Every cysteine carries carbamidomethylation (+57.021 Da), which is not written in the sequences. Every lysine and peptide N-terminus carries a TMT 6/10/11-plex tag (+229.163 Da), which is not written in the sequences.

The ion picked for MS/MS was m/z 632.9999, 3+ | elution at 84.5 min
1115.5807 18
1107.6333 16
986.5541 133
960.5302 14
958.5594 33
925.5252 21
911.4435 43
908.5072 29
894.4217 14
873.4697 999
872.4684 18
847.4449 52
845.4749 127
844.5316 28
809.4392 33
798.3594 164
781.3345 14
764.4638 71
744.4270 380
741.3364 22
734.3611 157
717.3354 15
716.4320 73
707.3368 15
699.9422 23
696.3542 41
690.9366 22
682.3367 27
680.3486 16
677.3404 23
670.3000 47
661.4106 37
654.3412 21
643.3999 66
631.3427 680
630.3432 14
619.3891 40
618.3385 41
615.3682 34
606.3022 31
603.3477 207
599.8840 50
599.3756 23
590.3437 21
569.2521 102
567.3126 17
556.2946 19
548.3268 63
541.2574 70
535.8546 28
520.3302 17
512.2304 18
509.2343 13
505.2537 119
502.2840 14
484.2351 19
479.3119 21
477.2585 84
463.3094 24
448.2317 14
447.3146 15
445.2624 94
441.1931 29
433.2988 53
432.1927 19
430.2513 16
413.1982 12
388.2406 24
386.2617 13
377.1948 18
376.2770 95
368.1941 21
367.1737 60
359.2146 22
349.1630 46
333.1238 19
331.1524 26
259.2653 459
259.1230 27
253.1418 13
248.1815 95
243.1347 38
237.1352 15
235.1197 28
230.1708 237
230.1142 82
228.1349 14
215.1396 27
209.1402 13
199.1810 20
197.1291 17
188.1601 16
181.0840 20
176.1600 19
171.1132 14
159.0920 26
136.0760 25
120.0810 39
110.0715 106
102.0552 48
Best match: GTGWIEILGAGM[+15.9949]VHPN 99%
PTMs: oxidation on M12
Mass error: +0.6 ppm
Matched intensity: 63%
Backbone bonds with an ion: 11 of 15
Observed mass: 1895.978 Da
Specificity: one end was not made by the enzyme
Residues whose order the peaks leave open: G1-T2, G11-V13, P15-N16
What each peak is: 873.4697: b(6); 631.3427: b(4); 744.4270: b(5); 230.1708: cleaved tag; 603.3477: a(4); 798.3594: y(8); 734.3611: y(8)-CH4SO; 986.5541: b(7); 845.4749: a(6); 110.0715: imm. H; 445.2624: b(3); 230.1142: y(2); 716.4320: a(5); 367.1737: y(3); 847.4449: y(9)-CH4SO; 102.0552: imm. E; 670.3000: y(6); 349.1630: y(3)-H2O; 911.4435: y(9); 243.1347: internal IE; 958.5594: a(7); 606.3022: y(6)-CH4SO; 441.1931: internal GM[+15.9949]VH; 235.1197: internal HP; 215.1396: internal IE-CO; 159.0920: imm. W; 388.2406: b(2); 677.3404: y(7)-CH4SO; 741.3364: y(7); 333.1238: internal GAGM[+15.9949]; 237.1352: internal VH; 448.2317: y(4)-H2O; 894.4217: y(9)-NH3; 781.3345: y(8)-NH3; 960.5302: y(10)-CH4SO; 171.1132: internal LG; 209.1402: internal VH-CO

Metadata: The sample is from Bacillus subtilis PY79. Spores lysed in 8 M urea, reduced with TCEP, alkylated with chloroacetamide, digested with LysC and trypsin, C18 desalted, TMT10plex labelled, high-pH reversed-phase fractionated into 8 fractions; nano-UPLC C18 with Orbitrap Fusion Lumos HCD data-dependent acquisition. Experimental condition: strain: PY79; material: mature spores; extract: high pH reversed-phase peptide fraction; fraction: 6. Proteins were cut into peptides with trypsin.